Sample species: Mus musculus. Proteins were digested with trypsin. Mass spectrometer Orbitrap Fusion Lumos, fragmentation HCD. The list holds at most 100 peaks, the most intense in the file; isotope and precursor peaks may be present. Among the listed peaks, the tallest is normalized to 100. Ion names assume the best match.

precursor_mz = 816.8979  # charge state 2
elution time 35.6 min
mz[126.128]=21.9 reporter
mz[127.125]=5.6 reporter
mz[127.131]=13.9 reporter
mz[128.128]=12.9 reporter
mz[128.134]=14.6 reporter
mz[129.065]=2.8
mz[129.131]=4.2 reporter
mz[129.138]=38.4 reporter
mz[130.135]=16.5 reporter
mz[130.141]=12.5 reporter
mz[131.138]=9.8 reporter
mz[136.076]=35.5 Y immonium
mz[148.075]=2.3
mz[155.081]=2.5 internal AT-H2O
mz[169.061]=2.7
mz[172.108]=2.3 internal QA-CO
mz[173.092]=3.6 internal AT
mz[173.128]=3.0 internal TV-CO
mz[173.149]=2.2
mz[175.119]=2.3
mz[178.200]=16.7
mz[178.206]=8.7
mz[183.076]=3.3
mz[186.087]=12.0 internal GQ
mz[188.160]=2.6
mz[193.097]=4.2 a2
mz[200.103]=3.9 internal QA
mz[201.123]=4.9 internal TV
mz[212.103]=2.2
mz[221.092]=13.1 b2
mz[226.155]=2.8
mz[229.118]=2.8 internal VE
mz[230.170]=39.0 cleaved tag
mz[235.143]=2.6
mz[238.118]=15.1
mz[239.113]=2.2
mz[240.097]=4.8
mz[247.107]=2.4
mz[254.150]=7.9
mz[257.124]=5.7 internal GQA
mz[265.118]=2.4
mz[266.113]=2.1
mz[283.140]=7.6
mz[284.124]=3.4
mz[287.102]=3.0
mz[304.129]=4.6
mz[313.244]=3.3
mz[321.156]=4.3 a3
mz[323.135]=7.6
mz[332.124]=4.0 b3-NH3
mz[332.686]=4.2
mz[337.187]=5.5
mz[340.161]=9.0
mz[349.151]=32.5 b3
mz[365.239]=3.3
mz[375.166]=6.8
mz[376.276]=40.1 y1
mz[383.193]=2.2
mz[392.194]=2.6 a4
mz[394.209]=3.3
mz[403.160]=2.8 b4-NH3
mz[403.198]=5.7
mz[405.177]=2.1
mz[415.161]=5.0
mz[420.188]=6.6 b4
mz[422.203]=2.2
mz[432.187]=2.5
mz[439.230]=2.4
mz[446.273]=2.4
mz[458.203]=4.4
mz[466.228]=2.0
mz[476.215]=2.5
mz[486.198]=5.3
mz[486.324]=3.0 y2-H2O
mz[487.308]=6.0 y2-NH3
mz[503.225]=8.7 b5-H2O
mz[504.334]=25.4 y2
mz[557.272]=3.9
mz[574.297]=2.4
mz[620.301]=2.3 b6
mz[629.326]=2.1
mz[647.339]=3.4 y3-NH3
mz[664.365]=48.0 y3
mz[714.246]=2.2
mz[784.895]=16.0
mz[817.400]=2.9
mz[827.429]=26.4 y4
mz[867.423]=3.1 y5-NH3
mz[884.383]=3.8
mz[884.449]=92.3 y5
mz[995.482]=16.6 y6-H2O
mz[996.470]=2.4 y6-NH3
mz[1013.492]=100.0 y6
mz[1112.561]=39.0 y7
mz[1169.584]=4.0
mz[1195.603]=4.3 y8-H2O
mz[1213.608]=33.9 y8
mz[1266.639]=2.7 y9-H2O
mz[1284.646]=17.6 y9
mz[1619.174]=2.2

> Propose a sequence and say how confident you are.
YGQATVEGYC[+57.0215]QK[+229.1629]
Conf.: almost certain
Other contenders: none